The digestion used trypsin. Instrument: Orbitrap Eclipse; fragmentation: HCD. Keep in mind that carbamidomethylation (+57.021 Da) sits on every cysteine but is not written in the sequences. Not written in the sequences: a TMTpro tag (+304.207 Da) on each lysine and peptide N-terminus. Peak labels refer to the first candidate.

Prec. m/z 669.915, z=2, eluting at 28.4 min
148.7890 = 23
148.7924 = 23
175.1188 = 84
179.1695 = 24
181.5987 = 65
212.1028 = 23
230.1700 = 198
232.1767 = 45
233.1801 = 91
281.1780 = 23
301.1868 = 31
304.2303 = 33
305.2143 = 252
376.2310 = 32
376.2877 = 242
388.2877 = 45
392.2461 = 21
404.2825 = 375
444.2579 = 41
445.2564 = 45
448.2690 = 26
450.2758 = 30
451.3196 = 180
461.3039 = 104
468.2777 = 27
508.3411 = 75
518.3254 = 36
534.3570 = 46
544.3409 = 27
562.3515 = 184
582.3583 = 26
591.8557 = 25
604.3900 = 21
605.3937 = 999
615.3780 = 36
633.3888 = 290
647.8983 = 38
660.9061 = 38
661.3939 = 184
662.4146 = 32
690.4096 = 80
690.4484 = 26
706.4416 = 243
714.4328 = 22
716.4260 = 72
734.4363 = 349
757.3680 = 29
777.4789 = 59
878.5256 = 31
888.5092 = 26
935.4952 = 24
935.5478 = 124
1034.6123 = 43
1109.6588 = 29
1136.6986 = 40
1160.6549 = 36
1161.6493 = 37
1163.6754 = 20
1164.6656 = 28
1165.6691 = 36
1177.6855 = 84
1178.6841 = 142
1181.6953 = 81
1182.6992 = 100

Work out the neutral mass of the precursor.
It comes to 1337.815 Da, via (m/z − 1.00728) × 2.

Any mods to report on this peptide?
No.

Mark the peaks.
y1 = 451.32; y2 = 508.34; y3 = 605.39; y4 = 706.44; y5 = 777.48; y6 = 878.53; y7 = 935.55; y7^2+ = 468.28; b1 = 404.28; b2 = 461.30; b3 = 562.35; b4 = 633.39; b5 = 734.44; b7 = 888.51; b3-H2O = 544.34; b4-H2O = 615.38; b5-H2O = 716.43; a1 = 376.29; a3 = 534.36; p-H2O^2+ = 660.91; tag ion = 305.21

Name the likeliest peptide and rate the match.
1. VGTATPGK	confident, 99%

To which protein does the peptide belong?
1,4-alpha-glucan-branching enzyme (Gbe1, Q9D6Y9), residues 638 to 645; it is shared, with other genes numbering 1.